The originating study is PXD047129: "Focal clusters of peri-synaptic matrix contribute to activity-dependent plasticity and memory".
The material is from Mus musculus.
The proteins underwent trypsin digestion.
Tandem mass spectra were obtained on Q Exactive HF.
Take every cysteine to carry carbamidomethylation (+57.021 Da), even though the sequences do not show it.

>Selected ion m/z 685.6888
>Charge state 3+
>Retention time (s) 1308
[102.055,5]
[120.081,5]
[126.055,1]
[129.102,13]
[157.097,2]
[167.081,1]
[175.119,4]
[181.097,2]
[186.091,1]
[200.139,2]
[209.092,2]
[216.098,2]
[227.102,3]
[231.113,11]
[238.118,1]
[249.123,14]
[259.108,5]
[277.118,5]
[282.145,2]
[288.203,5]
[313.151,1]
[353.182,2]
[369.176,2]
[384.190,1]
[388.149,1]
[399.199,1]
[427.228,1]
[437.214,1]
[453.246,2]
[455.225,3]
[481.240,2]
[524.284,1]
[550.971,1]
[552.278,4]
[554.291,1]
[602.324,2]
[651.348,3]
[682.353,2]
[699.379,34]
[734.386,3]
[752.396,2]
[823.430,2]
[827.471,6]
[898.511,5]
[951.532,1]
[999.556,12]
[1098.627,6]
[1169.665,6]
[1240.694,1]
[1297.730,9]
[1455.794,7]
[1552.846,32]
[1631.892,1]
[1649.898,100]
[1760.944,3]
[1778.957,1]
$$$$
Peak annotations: y_17 (1649.898); y_6 (699.379); y_16 (1552.846); a_2 (249.123); y_9 (999.556); y_13 (1297.730); y_15 (1455.794); y_11 (1169.665); y_10 (1098.627); y_7 (827.471); imm. F (120.081); b_2-H2O (259.108); a_1 (102.055); y_8 (898.511); y_2 (288.203); b_2 (277.118); y_1 (175.119); internal-PSAGAA (455.225); internal-EP (227.102); y_18-H2O (1760.944); y_5 (602.324); internal-AK (200.139); internal-PPSAGA (481.240); internal-PPS (282.145); internal-EP-H2O (209.092); y_6-NH3 (682.353); internal-SAG (216.098); internal-PPSA (353.182); y_17-H2O (1631.892); internal-PSAG (313.151); internal-PSAGA (384.190); y_12 (1240.694); b_3-H2O (388.149)
Candidate: EFEPPSAGAAVTAKPGQEIR (confidence 99%)
Theoretical neutral mass: 2054.0433 Da | Precursor mass error: +0.6 ppm | Bonds covered: 15 of 19 | Neutral mass: 2054.045 Da | Order not shown by the fragments: E1-F2, S6-A7, G16-E18